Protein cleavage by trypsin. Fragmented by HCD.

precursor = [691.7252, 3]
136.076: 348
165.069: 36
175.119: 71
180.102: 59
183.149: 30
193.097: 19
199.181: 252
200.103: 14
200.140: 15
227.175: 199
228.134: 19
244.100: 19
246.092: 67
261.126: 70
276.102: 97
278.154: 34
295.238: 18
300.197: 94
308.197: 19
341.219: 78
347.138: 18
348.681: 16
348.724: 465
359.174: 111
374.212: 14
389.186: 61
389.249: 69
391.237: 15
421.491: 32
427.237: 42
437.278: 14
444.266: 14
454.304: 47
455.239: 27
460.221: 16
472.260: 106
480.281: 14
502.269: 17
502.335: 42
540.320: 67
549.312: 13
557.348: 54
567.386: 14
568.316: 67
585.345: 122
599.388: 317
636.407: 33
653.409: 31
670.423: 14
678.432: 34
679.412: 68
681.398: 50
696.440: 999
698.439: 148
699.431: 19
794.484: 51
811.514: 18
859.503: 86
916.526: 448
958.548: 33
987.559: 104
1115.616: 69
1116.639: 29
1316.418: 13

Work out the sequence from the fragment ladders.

The precursor at m/z 691.7252 with charge 3+ has a neutral mass of 2072.154 Da.

y fragments, read from the C-terminus, starting with one water and one proton (19.018):
y1 175.119: +156.101 = R
y3 389.249: +214.130 = perhaps L/I + T (order unknown)
y4 502.335: +113.086 = L/I
y5 599.388: +97.053 = P
y6 696.440: +97.052 = P
y7 859.503: +163.063 = Y
y8 916.526: +57.023 = G
y9 987.559: +71.033 = A
y10 1115.616: +128.057 = Q
Last y ion to MH+: 957.55 = a gap (residues unknown)

b-ion ladder, read starting at the N-terminus, from a single proton (1.007):
b2 227.175: +226.168 = a gap consistent with L/I + L/I
b4 472.260: +245.085 = perhaps M + N (order unknown)
b5 585.345: +113.085 = L/I
b7 811.514: +226.169 = a gap consistent with L/I + L/I
b8 958.548: +147.034 = M(+15.99)

Result: <226.168><245.085>L<226.169>M[Oxidation]QAGYPPL<214.130>R, incomplete where a mass is shown. Read L as L or I.

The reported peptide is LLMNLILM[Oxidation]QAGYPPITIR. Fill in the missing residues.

226.168 = LL (calculated 226.168)
245.085 = MN (calculated 245.083)
226.169 = IL (calculated 226.168)
214.130 = TI (calculated 214.132)
The whole peptide comes to 2072.153 Da, against 2072.154 measured.

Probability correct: 0.99
Peak identities:
m/z 136.076: imm(Y)
m/z 175.119: y1
m/z 199.181: a2
m/z 200.103: int QA
m/z 200.140: int NL-28
m/z 227.175: b2
m/z 228.134: int NL
m/z 246.092: int MN
m/z 261.126: int LM[Oxidation]
m/z 276.102: int M[Oxidation]Q
m/z 300.197: y5^2+
m/z 308.197: int PPI
m/z 341.219: int NLI
m/z 347.138: int M[Oxidation]QA
m/z 348.724: y6^2+
m/z 359.174: int LMN
m/z 374.212: int ILM[Oxidation]
m/z 389.186: int LM[Oxidation]Q
m/z 389.249: y3
m/z 444.266: a4
m/z 454.304: int NLIL
m/z 460.221: int LM[Oxidation]QA
m/z 472.260: b4
m/z 502.269: int ILM[Oxidation]Q
m/z 502.335: y4
m/z 549.312: y10-18^2+
m/z 557.348: a5
m/z 568.316: b5-17
m/z 585.345: b5
m/z 599.388: y5
m/z 678.432: y6-18
m/z 679.412: y6-17
m/z 681.398: b6-17
m/z 696.440: y6
m/z 794.484: b7-17
m/z 811.514: b7
m/z 859.503: y7
m/z 916.526: y8
m/z 958.548: b8
m/z 987.559: y9
m/z 1115.616: y10